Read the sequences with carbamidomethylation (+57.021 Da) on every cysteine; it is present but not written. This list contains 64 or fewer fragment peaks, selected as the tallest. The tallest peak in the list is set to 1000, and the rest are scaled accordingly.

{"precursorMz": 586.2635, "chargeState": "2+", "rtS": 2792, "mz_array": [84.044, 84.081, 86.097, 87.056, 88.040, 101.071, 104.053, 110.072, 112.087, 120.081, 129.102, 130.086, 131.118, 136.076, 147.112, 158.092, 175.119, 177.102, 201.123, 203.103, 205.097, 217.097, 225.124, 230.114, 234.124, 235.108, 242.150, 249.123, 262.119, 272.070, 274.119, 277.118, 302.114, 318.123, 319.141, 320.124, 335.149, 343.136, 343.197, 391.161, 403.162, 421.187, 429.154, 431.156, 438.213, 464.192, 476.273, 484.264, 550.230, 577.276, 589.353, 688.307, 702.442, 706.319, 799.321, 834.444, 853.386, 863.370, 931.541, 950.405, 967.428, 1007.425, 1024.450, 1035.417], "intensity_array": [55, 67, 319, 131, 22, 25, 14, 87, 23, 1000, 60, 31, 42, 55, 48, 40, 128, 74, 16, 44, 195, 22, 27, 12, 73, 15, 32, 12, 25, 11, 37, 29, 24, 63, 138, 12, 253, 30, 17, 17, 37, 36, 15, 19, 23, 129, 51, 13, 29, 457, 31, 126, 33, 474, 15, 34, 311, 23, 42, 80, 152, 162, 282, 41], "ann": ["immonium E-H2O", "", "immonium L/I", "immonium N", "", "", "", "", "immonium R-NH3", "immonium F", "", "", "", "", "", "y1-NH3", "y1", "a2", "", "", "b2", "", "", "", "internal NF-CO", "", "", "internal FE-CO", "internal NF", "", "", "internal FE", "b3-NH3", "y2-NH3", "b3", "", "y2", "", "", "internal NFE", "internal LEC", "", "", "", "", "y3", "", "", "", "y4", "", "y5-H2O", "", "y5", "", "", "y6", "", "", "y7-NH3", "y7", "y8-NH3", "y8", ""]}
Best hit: FGNFELECR, probability 99%
Chemical formula: C51H74N14O16S
Protein: Persulfide dioxygenase ETHE1, mitochondrial (A0A5K4F684)
Residues: 112-120

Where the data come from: Taxon: Schistosoma mansoni. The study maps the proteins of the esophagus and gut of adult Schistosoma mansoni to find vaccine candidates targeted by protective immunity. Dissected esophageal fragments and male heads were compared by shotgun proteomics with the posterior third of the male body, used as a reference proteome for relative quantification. Sample conditions: material: esophageal fragment; time: adult, 45 days after mouse infection. Proteins were proteolysed with trypsin.